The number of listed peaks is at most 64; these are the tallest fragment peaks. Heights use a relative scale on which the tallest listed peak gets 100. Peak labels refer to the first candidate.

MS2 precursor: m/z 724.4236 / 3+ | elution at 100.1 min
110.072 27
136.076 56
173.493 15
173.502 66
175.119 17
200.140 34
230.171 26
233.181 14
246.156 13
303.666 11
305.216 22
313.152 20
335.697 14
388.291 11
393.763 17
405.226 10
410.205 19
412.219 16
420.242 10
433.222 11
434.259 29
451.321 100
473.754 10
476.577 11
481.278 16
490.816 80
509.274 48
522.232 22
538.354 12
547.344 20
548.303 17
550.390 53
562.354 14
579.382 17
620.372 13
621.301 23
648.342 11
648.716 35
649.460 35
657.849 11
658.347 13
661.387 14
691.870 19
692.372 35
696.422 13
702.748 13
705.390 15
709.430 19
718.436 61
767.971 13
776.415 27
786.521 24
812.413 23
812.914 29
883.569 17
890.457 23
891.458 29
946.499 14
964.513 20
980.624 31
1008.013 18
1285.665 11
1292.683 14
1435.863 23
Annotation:
451.32 → y1 +K[+304.2071]
550.39 → y2 +V
649.46 → y3 +V
786.52 → y4 +H
393.76 → y4^2
883.57 → y5 +P
980.62 → y6 +P
490.82 → y6^2
620.37 → y9^2 +TGT
1435.86 → y11 +PV
718.44 → y11^2
767.97 → y12^2 +V
648.72 → y17^3
509.27 → b5
709.43 → y11-H2O^2
200.14 → a2
481.28 → a5
313.15 → int PSGA
410.21 → int PPSGA
412.22 → int PSGAV
433.22 → int TPPH
110.07 → H immonium
305.22 → whole tag
Plausible peptides:
1) NLPPSGAVPVTGTPPHVVK[+304.2071]: 0.99
Modified residues: a TMTpro tag on K19
Chemical formula: C93[13C]7H164N24[15N]2O27
Theoretical neutral mass: 2170.2435 Da
Mass error: +2.5 ppm
Share of listed intensity explained: 48%
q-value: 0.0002
Observed mass: 2170.249 Da

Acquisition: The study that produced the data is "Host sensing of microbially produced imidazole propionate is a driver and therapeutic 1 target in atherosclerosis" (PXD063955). The material is from Mus musculus. Proteins were subjected to digestion with trypsin. Precursors were fragmented using HCD; instrument: Orbitrap Fusion.